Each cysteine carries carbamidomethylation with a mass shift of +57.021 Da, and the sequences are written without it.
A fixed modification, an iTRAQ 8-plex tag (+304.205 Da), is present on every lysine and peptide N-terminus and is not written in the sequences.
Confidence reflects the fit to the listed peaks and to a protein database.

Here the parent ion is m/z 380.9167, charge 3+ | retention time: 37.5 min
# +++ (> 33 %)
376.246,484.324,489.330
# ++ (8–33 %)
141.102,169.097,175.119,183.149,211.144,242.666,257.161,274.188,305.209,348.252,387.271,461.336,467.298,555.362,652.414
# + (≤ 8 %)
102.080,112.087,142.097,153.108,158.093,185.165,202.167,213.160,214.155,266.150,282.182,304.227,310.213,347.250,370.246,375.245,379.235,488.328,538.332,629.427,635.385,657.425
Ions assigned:
b1 376.246
y4 484.324
b2 489.330
int(PA-CO) 141.102
y1 175.119
a1 348.252
y6 652.414
int(LP-CO) 183.149
a2 461.336
int(LP) 211.144
y5 555.362
y3 387.271
int(PA) 169.097
y4 2+ 242.666
y2 274.188
y2-NH3 257.161
y4-NH3 467.298
parent-NH3 3+ 375.245
int(PIV) 310.213
y1-NH3 158.093
int(IV-CO) 185.165
int(PAP) 266.150
int(IV) 213.160
int(LPA) 282.182
int(LPAP) 379.235
immonium R-NH3 112.087
y3-NH3 370.246
y5-NH3 538.332
y6-NH3 635.385
a4 629.427
b4 657.425
Possible peptides:
1. ALPAPIVR (0.99)
Mods: only the fixed ones
Calculated monoisotopic mass: 1139.7333 Da
Precursor error: -4.4 ppm
Bond coverage: 7 of 7
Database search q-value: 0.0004
Protein match: Immunoglobulin C1-set domain-containing protein (A0A8C2P6J0)
Species: Capra hircus

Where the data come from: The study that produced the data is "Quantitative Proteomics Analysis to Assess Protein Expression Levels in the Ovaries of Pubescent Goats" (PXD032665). The sample was taken from Capra hircus. Sample details: strain: Anhui white goat; material: ovary; itraq mix: prepubertal and pubertal ovaries. Peptides were generated by digestion with trypsin. The spectra were recorded on Q Exactive HF.